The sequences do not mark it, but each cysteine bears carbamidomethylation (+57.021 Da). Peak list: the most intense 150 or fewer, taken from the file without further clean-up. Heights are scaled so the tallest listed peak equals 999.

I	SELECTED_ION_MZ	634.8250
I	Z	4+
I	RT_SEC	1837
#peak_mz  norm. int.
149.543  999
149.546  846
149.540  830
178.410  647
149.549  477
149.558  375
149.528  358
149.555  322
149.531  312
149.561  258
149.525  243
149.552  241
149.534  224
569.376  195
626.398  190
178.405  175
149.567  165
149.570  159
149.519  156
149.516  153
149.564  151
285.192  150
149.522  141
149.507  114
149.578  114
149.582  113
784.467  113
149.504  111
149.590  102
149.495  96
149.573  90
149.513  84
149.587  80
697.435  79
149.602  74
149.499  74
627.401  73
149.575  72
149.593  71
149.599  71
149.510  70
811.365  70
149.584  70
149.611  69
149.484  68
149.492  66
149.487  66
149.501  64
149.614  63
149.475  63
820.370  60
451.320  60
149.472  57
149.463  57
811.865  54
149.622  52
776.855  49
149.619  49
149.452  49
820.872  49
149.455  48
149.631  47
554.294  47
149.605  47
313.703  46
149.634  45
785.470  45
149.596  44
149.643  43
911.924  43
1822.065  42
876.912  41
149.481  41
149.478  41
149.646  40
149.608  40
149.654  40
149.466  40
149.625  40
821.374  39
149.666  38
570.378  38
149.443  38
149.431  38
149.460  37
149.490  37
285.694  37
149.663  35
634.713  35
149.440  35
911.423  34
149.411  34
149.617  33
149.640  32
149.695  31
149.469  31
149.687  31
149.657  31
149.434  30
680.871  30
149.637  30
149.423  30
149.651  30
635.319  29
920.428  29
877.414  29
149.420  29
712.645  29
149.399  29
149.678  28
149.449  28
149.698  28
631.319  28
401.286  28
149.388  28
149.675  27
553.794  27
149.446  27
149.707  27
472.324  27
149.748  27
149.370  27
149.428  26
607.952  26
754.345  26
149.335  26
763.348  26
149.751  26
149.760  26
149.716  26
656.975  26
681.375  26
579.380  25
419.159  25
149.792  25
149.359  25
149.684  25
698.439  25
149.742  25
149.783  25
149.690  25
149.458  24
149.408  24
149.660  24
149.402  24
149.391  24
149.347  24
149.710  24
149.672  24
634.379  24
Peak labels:
y(3) +ILR 401.286
y(4) +A 472.324
y(5) +P 569.376
y(5)^2 285.192
y(6) +G 626.398
y(6)^2 313.703
y(7) +A 697.435
y(8) +S 784.467
b(15)^2 776.855
b(16)^2 +S 820.370
b(17)^2 +L 876.912
b(18)^2 +S 920.428
b(16)-18^2 811.365
b(18)-18^2 911.423
y(5)^2+i 285.694
y(5)+i 570.378
y(6)+i 627.401
y(7)+i 698.439
y(8)+i 785.470
b(16)-18^2+i 811.865
b(16)^2+i 820.872
b(16)^2+2i 821.374
b(17)^2+i 877.414
b(18)-18^2+i 911.924
Candidate peptides: {"GGPPQNYIASHTAEESLSAGPAILR": "high, 90%"}
PTMs: none
Calculated monoisotopic mass: 2535.2718 Da
Precursor error: -0.3 ppm
Explained intensity: 12%
Protein match: DmX-like protein 1 (DMXL1, Q9Y485)
Organism: Homo sapiens
Specificity: one end was not made by the enzyme
Residues whose order the peaks leave open: G1-E15, I23-R25

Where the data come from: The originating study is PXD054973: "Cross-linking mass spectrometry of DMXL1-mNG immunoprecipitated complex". Derived from Homo sapiens. The proteins were cleaved with trypsin. Data were collected with HCD fragmentation on Orbitrap Fusion Lumos.